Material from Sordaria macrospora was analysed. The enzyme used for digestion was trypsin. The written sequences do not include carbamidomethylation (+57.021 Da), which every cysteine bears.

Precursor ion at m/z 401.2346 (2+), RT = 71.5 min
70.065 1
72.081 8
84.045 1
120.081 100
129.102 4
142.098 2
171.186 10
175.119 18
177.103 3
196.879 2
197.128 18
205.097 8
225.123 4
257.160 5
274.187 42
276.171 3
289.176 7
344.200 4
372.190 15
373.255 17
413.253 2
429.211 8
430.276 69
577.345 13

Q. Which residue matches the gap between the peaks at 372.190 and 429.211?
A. Gap 57.021: glycine (G), residue mass 57.021.

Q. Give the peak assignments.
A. 72.081: imm V | 84.045: a1 | 120.081: imm F | 175.119: y1 | 177.103: internal FG-CO | 197.128: a2 | 205.097: internal FG | 225.123: b2 | 257.160: y2-NH3 | 274.187: y2 | 289.176: y5++ | 344.200: a3 | 372.190: b3 | 373.255: y3 | 413.253: y4-NH3 | 429.211: b4 | 430.276: y4 | 577.345: y5

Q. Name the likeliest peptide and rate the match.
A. [Gln->pyro-Glu]-QLFGVVR - 99%

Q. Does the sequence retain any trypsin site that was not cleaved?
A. Zero.

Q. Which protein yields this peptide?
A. Prp 4 CRoW domain-containing protein (SMACR_01663, A0A8S9A4M7), residues 40 to 46.